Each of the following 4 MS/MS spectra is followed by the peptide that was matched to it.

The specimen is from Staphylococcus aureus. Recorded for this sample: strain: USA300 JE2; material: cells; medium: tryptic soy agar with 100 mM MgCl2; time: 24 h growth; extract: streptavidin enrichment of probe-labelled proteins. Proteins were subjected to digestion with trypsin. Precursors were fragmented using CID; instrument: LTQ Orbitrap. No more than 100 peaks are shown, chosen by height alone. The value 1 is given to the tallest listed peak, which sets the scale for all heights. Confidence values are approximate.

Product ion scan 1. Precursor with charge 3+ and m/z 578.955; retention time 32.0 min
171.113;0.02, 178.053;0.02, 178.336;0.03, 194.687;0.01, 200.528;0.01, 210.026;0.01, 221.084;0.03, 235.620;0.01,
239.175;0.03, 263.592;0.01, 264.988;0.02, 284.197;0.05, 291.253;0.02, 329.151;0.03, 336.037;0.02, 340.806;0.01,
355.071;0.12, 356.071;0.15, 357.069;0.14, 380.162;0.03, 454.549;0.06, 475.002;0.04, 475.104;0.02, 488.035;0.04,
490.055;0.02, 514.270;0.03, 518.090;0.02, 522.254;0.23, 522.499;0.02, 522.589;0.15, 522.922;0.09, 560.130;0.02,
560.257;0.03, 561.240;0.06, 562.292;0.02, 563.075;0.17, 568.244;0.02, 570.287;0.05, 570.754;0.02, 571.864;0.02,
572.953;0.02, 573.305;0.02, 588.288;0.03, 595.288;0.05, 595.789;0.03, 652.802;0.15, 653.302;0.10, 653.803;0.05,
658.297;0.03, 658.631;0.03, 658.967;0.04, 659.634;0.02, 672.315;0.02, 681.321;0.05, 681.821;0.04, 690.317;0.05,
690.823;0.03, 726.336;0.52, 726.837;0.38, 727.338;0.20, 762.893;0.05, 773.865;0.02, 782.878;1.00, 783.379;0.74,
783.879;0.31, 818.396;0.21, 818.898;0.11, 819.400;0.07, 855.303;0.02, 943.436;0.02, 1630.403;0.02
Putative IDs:
1. VAIFDTAFHQTMPEK (probable)
Backbone bonds with an ion: 5 of 14; Cleavage: one end was not made by the enzyme; Order not shown by the fragments: T6-K15
Peak identities:
- y13++, 782.878
- y13++ iso1, 783.379
- y12++, 726.336
- y12++ iso1, 726.837
- y13++ iso2, 783.879
- y13+++, 522.254
- y14++, 818.396
- y12++ iso2, 727.338
- y11++, 652.802
- y13+++ iso1, 522.589
- y14++ iso1, 818.898
- y11++ iso1, 653.302
- y13+++ iso2, 522.922
- y14++ iso2, 819.400
- b3, 284.197
- y10++, 595.288
- y11++ iso2, 653.803
- y10++ iso1, 595.789
- b2, 171.113
- y13-H2O++, 773.865
- prec-H2O+++, 572.953

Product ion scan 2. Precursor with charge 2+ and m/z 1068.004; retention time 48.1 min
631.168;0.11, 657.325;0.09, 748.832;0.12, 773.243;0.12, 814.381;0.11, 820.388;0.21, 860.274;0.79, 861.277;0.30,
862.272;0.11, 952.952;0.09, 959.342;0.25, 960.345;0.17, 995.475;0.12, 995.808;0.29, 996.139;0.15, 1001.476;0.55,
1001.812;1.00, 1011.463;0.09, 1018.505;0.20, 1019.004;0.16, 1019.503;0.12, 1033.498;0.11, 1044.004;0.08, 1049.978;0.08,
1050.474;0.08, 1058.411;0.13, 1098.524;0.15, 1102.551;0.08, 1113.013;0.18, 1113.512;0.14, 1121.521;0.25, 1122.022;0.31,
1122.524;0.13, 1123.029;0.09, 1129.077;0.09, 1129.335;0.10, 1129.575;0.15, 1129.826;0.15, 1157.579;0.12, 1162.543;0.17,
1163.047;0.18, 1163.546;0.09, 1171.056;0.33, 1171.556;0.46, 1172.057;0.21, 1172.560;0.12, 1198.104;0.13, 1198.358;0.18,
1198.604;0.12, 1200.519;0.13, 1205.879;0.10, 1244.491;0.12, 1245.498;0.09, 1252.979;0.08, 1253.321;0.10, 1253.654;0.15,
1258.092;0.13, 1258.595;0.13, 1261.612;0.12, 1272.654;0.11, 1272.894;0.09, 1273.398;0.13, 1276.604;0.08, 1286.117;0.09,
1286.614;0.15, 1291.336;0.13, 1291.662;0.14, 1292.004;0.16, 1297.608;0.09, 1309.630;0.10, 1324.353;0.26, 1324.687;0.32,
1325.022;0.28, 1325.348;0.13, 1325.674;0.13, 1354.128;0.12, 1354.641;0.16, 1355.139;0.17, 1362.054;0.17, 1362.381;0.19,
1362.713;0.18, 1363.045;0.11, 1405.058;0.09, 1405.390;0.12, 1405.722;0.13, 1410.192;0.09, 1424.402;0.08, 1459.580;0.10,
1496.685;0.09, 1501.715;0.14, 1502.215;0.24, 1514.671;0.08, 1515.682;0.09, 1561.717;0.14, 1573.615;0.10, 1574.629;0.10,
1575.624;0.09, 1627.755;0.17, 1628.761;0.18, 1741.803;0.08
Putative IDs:
1. ISSGDLGNEDLNVYSFFEK selected as M+1 (probable)
Backbone bonds with an ion: 5 of 18; Order not shown by the fragments: I1-L6, G7-E9, D10-L11, N12-V13, S15-K19
Peak identities:
- y6, 820.388
- y13, 1561.717
- y10, 1261.612
- y8, 1033.498
- y5, 657.325

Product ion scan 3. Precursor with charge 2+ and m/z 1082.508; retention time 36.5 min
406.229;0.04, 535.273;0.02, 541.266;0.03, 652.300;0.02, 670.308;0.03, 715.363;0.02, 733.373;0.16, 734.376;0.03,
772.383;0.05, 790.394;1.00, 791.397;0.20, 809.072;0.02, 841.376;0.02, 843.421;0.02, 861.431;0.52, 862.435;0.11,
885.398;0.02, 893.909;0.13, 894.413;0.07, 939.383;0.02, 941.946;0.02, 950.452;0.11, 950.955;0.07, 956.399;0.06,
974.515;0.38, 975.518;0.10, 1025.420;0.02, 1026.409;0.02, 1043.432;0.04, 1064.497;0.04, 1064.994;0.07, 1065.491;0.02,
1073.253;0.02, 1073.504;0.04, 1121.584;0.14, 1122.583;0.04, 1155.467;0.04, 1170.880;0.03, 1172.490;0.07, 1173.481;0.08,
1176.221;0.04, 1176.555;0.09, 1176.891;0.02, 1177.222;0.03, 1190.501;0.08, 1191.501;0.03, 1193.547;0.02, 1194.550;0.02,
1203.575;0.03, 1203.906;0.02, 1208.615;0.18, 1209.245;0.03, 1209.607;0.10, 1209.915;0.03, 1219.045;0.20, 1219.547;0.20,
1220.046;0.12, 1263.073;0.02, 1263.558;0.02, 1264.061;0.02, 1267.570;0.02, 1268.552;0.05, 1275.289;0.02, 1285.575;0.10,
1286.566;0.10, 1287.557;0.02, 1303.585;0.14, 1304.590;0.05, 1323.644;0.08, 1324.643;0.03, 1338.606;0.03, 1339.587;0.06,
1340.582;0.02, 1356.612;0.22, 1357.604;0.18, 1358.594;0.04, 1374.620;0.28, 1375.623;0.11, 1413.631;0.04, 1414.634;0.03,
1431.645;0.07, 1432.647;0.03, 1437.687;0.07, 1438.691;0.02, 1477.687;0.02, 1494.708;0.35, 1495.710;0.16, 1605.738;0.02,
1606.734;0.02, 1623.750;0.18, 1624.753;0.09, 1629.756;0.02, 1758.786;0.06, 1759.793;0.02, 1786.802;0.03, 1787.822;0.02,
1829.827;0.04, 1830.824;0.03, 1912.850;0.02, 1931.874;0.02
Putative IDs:
1. YTLYEGNDSFLAGPTEATSK (secure)
Backbone bonds with an ion: 15 of 19; Cleavage: one end was not made by the enzyme; Order not shown by the fragments: Y1-T2, P14-T15, T18-K20
Peak identities:
- y8, 790.394
- y9, 861.431
- y10, 974.515
- y15, 1494.708
- b12, 1374.620
- b12-H2O, 1356.612
- y8 iso1, 791.397
- b12-H2O iso1, 1357.604
- y12, 1208.615
- y16, 1623.750
- y15 iso1, 1495.710
- y7, 733.373
- y11, 1121.584
- b11, 1303.585
- y17++, 893.909
- y9 iso1, 862.435
- b12 iso1, 1375.623
- y18++, 950.452
- y10 iso1, 975.518
- b11-NH3, 1286.566
- b11-H2O, 1285.575
- y16 iso1, 1624.753
- y13, 1323.644
- b10, 1190.501
- b10-NH3, 1173.481
- b13, 1431.645
- y17++ iso1, 894.413
- b10-H2O, 1172.490
- y18++ iso1, 950.955
- y14, 1437.687
- b8, 956.399
- b16, 1758.786
- b11 iso1, 1304.590
- y8-H2O, 772.383
- b9, 1043.432
- b17, 1829.827
- b13-H2O, 1413.631
- y11 iso1, 1122.583
- y4, 406.229
- prec-H2O++, 1073.504
- y13 iso1, 1324.643
- b13-H2O iso1, 1414.634
- b13 iso1, 1432.647
- y17, 1786.802
- y7 iso1, 734.376
- b4, 541.266
- b10 iso1, 1191.501
- b17 iso1, 1830.824
- b5, 670.308
- y16-NH3, 1606.734
- b16 iso1, 1759.793
- b9-H2O, 1025.420
- b15, 1629.756
- y16-H2O, 1605.738
- b7, 841.376
- y15-NH3, 1477.687
- y14 iso1, 1438.691
- y18-NH3++, 941.946
- y9-H2O, 843.421
- b18-H2O, 1912.850
- y7-H2O, 715.363
- b5-H2O, 652.300
- y5, 535.273
- y17-NH3++, 885.398
- b9-NH3, 1026.409

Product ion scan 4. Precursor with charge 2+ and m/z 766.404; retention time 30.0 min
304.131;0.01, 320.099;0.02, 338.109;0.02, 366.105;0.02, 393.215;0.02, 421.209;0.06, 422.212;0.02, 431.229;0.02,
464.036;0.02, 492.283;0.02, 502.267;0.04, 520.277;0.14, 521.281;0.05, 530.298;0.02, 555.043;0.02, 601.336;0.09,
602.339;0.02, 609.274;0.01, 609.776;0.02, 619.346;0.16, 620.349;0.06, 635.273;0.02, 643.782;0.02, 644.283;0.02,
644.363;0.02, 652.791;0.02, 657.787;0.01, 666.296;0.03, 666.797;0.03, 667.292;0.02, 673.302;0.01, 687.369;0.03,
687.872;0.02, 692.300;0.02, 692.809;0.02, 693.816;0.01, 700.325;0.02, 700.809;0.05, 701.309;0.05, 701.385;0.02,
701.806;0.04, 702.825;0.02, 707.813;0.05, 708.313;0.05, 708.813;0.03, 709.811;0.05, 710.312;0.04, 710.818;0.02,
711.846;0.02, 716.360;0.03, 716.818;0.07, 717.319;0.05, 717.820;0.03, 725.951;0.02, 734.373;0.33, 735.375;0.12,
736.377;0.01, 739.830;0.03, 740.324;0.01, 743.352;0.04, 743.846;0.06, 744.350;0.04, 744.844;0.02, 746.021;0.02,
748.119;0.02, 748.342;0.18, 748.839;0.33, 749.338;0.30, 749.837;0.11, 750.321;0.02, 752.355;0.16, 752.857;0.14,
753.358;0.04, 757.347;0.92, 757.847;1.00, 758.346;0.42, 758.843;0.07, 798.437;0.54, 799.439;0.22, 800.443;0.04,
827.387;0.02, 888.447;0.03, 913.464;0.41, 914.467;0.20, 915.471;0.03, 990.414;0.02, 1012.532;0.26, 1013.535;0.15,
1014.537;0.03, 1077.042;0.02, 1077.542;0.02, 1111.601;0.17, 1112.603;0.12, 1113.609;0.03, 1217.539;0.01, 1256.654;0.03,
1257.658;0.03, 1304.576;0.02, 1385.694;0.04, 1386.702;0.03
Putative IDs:
1. ASYVVVDPGPTGLEK (secure)
Backbone bonds with an ion: 9 of 14; Cleavage: one end was not made by the enzyme; Order not shown by the fragments: A1-S2, Y3-V4, P10-L13
Peak identities:
- y8, 798.437
- y9, 913.464
- b7, 734.373
- y10, 1012.532
- y8 iso1, 799.439
- y9 iso1, 914.467
- y11, 1111.601
- b6, 619.346
- y10 iso1, 1013.535
- b5, 520.277
- y11 iso1, 1112.603
- b7 iso1, 735.375
- b6-H2O, 601.336
- b4, 421.209
- b6 iso1, 620.349
- b5 iso1, 521.281
- b5-H2O, 502.267
- y8 iso2, 800.443
- b14, 1385.694
- b13, 1256.654
- y9 iso2, 915.471
- b13 iso1, 1257.658
- y10 iso2, 1014.537
- b14 iso1, 1386.702
- b9, 888.447
- b7-H2O, 716.360
- y13++, 687.369
- y11 iso2, 1113.609
- b6-H2O iso1, 602.339
- a4, 393.215
- a5, 492.283
- y7, 701.385
- y13++ iso1, 687.872
- b4 iso1, 422.212
- y6, 644.363
- b7 iso2, 736.377
- b3-H2O, 304.131